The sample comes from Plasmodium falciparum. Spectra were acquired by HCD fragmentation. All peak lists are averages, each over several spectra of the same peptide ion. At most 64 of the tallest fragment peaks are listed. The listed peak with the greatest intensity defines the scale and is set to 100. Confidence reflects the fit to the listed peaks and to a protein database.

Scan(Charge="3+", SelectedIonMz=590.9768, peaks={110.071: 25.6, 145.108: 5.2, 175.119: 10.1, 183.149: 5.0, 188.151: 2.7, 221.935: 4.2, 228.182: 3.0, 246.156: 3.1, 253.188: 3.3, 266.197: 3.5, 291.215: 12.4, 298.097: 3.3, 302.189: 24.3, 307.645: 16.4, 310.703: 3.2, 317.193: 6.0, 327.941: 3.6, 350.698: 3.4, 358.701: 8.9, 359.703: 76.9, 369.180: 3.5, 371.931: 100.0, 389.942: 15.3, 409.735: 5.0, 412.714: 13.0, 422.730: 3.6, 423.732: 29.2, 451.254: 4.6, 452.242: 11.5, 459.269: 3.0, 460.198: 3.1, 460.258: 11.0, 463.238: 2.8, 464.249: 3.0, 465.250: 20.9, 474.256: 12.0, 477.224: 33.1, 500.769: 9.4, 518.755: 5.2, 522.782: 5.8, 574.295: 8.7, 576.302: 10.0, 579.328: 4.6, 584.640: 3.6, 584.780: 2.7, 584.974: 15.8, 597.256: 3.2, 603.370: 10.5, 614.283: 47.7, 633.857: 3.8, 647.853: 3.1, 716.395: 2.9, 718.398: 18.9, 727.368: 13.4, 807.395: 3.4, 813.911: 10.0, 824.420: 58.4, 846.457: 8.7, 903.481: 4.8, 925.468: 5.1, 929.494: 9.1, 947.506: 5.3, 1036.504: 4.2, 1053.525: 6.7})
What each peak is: 175.119 [y1] | 246.156 [y2] | 317.193 [y3] | 477.224 [y4] | 614.283 [y5] | 307.645 [y5²⁺] | 727.368 [y6] | 824.420 [y7] | 412.714 [y7²⁺] | 925.468 [y8] | 463.238 [y8²⁺] | 1053.525 [y9] | 584.780 [y10²⁺] | 603.370 [b3] | 302.189 [b3²⁺] | 718.398 [b4] | 359.703 [b4²⁺] | 846.457 [b5] | 423.732 [b5²⁺] | 947.506 [b6] | 474.256 [b6²⁺] | 522.782 [b7²⁺] | 579.328 [b8²⁺] | 647.853 [b9²⁺] | 460.198 [y4-NH3] | 597.256 [y5-NH3] | 807.395 [y7-NH3] | 1036.504 [y9-NH3] | 518.755 [y9-NH3²⁺] | 350.698 [b4-H2O²⁺] | 929.494 [b6-H2O] | 465.250 [b6-H2O²⁺] | 188.151 [a1] | 584.974 [parent-H2O³⁺] | 298.097 [internal HC[Carbamidomethyl]] | 110.071 [H immonium] | 145.108 [intact tag]
Interpretation: [iTRAQ4plex]-AK[iTRAQ4plex]DDQTPLHC[Carbamidomethyl]AAR - 99%
Modified residues: an iTRAQ 4-plex tag on the N-terminus, an iTRAQ 4-plex tag on K2 and carbamidomethylation on C10 | Formula: C68[13C]6H123N23[15N]2O23S